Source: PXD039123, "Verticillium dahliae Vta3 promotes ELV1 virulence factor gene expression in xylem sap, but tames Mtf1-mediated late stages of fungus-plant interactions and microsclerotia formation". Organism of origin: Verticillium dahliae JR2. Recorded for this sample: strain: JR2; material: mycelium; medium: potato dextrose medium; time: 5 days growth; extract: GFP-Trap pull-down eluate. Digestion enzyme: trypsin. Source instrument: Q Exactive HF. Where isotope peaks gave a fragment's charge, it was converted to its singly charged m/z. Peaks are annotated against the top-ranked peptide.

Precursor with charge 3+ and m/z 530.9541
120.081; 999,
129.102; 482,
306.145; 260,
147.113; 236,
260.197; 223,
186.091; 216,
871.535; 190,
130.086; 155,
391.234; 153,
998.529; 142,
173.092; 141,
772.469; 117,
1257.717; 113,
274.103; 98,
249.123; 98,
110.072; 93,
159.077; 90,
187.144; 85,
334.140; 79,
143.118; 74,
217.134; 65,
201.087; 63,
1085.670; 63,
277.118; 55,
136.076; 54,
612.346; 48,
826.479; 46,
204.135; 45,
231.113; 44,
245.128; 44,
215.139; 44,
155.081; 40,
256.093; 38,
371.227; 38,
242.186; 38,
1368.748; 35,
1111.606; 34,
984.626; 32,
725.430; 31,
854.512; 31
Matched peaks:
ion	m/z
y1 +K	147.113
y2 +L	260.197
y6	772.469
y7 +V	871.535
y8 +L	984.626
y9 +T	1085.670
y11 +GD	1257.717
b2 +(cam)-FE	334.140
y1-H2O	129.102
y1-NH3	130.086
y2-H2O	242.186
y3-H2O	371.227
y7-NH3	854.512
y12-H2O	1368.748
a2	306.145
internal-TL-CO	187.144
internal-TL	215.139
internal-GDT-H2O	256.093
internal-GDT	274.103
imm. F	120.081
Likeliest peptide: (cam)-FEGDTLVNRIELK
Probability correct: 80%
Other contenders: another sequence or form 20%
Observed mass: 1589.840 Da